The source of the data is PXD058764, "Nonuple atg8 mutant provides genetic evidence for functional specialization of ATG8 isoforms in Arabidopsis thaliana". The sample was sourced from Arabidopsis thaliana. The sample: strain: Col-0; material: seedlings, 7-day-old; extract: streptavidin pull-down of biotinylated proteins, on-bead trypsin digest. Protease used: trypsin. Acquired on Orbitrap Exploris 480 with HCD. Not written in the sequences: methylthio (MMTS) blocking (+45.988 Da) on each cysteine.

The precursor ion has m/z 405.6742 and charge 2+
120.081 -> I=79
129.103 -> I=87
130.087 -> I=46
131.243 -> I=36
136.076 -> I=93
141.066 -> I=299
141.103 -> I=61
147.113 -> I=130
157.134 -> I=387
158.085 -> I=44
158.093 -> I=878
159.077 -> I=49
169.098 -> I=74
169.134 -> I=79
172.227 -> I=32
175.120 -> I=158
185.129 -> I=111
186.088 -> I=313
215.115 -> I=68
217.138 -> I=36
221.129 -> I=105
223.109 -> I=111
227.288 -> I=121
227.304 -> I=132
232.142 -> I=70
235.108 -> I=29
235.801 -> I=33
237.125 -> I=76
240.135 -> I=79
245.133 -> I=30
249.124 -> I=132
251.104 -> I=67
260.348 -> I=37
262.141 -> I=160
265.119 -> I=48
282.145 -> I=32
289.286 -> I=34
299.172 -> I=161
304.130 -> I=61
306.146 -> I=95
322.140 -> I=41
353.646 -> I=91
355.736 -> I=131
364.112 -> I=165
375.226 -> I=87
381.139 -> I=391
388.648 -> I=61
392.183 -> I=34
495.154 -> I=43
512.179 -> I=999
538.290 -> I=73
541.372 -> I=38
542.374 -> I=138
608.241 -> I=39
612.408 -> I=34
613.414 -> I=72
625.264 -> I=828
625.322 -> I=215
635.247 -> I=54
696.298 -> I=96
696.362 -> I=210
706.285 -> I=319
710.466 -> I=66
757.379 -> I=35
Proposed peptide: NALMCGR
Reliability: firm, 99%
PTMs: only the fixed ones; Chemical formula: C30H55N11O9S3; Monoisotopic mass: 809.3346 Da; Error: -1.0 ppm; Explained intensity: 54%; Bond coverage: 6 of 6; Observed mass: 809.334 Da; Order not shown by the fragments: none
Peak assignments: 157.134 = AL-CO internal; 158.093 = a2; 175.120 = y1; 185.129 = AL internal; 186.088 = b2; 215.115 = y2-NH3; 217.138 = LM-CO internal; 232.142 = y2; 245.133 = LM internal; 282.145 = b3-NH3; 299.172 = b3; 364.112 = y3-NH3; 381.139 = y3; 495.154 = y4-NH3; 512.179 = y4; 608.241 = y5-NH3; 625.264 = y5; 696.298 = y6